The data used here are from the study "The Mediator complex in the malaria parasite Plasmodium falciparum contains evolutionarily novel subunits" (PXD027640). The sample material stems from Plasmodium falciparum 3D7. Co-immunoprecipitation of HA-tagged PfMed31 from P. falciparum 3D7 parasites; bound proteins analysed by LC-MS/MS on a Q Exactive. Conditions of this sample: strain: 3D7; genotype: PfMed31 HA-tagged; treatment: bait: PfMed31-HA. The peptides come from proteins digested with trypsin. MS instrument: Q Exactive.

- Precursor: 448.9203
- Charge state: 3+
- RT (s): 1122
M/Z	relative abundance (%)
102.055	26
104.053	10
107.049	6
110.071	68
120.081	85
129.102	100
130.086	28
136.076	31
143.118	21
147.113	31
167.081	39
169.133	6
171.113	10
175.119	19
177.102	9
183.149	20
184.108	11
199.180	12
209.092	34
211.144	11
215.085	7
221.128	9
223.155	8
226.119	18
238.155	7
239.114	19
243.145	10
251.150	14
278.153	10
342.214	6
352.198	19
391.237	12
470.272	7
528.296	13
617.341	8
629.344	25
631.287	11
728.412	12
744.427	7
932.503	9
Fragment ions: 147.113 [y1], 278.153 [y2], 391.237 [y3], 528.296 [y4], 629.344 [y5], 728.412 [y6], 932.503 [y8], 243.145 [b2], 342.214 [b3], 470.272 [b5], 617.341 [b6], 129.102 [y1-H2O], 130.086 [y1-NH3], 226.119 [b2-NH3], 143.118 [internal VA-CO], 171.113 [internal VA], 223.155 [internal HL-CO], 239.114 [internal TH], 251.150 [internal HL], 352.198 [internal THL], 104.053 [immonium M], 110.071 [immonium H], 120.081 [immonium F]
Call: NKVAGFVTHLMK
Estimated probability: 0.99
Chemical formula: C61H101N17O15S; Precursor mass error: +0.5 ppm; Share of listed intensity explained: 67%; Bond coverage: 10 of 11; Protein's organism: Plasmodium falciparum; Precursor neutral mass: 1343.739 Da